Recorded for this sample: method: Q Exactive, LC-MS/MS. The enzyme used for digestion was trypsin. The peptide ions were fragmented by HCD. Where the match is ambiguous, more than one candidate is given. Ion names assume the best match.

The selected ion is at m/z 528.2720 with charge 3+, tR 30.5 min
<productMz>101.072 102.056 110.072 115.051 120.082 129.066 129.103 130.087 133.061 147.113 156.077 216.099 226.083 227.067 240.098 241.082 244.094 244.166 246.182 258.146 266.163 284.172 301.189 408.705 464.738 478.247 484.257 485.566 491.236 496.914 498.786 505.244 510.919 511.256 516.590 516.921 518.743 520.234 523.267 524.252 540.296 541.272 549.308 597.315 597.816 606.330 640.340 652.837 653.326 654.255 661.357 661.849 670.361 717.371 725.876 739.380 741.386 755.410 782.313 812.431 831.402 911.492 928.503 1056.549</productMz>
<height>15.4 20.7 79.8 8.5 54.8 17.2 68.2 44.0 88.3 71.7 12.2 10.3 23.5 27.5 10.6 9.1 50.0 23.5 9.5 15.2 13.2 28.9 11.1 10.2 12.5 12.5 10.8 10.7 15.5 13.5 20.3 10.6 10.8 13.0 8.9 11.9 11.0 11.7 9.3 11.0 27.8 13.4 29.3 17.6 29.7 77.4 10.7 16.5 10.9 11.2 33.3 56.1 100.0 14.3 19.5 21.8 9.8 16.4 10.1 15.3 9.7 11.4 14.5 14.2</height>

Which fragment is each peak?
[(147.113, "y1"), (284.172, "y2"), (541.272, "y4"), (640.340, "y5"), (498.786, "y8 2+"), (549.308, "y9 2+"), (606.330, "y10 2+"), (670.361, "y11 2+"), (244.094, "b2"), (129.103, "y1-H2O"), (130.087, "y1-NH3"), (266.163, "y2-H2O"), (523.267, "y4-H2O"), (524.252, "y4-NH3"), (540.296, "y9-H2O 2+"), (597.315, "y10-H2O 2+"), (597.816, "y10-NH3 2+"), (661.357, "y11-H2O 2+"), (661.849, "y11-NH3 2+"), (725.876, "y12-NH3 2+"), (226.083, "b2-H2O"), (227.067, "b2-NH3"), (216.099, "a2"), (101.072, "immonium Q"), (102.056, "immonium E"), (110.072, "immonium H")]

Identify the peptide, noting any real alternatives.
DQQNTSRLVQEHK
ID confidence: very strong
Alternative assignments: nothing close

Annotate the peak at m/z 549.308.
m/z 549.308 corresponds to y9 2+, i.e. the last 9 residues (TSRLVQEHK), charge 2+.

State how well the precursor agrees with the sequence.
The calculated m/z is 528.2693, so the error is +5.2 ppm.

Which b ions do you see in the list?
b2.